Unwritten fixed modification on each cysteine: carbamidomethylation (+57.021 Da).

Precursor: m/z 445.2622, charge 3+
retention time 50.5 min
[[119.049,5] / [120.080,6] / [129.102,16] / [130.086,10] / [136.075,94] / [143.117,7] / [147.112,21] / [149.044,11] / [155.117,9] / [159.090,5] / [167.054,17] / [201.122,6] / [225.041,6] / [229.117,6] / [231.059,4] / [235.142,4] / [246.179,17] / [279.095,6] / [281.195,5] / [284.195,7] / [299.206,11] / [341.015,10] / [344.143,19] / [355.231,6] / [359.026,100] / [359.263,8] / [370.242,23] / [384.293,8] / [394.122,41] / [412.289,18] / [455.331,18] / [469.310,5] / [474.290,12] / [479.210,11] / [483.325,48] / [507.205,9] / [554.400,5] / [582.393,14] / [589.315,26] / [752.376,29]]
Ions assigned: Imm-Y = 136.075, b5 = 483.325, int YDD = 394.122, y6 = 752.376, y5 = 589.315, y1 = 147.112, int DDL = 344.143, a5 = 455.331, b4 = 412.289, y2 = 246.179, y1-H2O = 129.102, b6 = 582.393, y4 = 474.290, b3 = 299.206, y1-NH3 = 130.086, int YDDL = 507.205, y3 = 359.263, a4 = 384.293, int GLI = 284.195, int DL = 229.117, int GLIA = 355.231, int YD = 279.095, int DL-CO = 201.122, b3-H2O = 281.195, a6 = 554.400, int DD = 231.059
Proposed sequence: KGLIAVYDDLVK
Probability correct: 0.99
Chemical formula: C62H104N14O18
Precursor mass error: -0.4 ppm

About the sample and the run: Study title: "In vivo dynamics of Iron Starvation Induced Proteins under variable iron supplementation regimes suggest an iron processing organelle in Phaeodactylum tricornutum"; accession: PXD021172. The specimen is from Phaeodactylum tricornutum. Proteins were subjected to digestion with trypsin. The instrument used was Q Exactive Plus.